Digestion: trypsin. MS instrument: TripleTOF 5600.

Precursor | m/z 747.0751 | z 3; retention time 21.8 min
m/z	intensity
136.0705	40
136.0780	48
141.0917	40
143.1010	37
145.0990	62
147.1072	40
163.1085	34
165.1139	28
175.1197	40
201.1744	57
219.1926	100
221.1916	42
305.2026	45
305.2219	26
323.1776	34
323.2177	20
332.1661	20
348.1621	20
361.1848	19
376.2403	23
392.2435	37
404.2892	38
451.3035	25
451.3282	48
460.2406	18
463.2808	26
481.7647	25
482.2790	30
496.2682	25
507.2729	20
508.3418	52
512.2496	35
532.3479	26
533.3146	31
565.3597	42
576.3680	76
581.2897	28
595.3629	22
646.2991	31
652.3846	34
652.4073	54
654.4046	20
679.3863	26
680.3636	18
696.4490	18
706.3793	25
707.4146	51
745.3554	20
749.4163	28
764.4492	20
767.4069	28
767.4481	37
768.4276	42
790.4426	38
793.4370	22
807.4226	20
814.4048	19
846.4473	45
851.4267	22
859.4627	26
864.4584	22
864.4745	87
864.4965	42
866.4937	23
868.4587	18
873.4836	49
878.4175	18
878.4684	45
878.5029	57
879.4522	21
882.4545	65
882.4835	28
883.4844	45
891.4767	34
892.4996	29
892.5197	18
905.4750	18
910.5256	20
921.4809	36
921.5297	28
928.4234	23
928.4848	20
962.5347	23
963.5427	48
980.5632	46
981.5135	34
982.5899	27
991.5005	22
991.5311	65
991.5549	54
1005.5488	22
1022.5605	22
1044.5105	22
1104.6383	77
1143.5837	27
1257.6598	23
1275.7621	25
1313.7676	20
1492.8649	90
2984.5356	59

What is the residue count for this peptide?
17 residues.

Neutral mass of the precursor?
Applying (m/z − 1.00728) × 3 yields 2238.203 Da.

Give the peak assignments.
864.4745 → y6
1104.6383 → b8
991.5311 → b7
508.3418 → y2
963.5427 → a7
878.4684 → b6
846.4473 → y6-H2O
921.4809 → y7
652.3846 → y4
533.3146 → b2
767.4069 → y5
749.4163 → y5-H2O
1022.5605 → y8
595.3629 → y3

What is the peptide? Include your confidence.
{"[+304.2054]-VESGSNLLITGPN[+0.9840]GSGK[+304.2054]": "near certain"}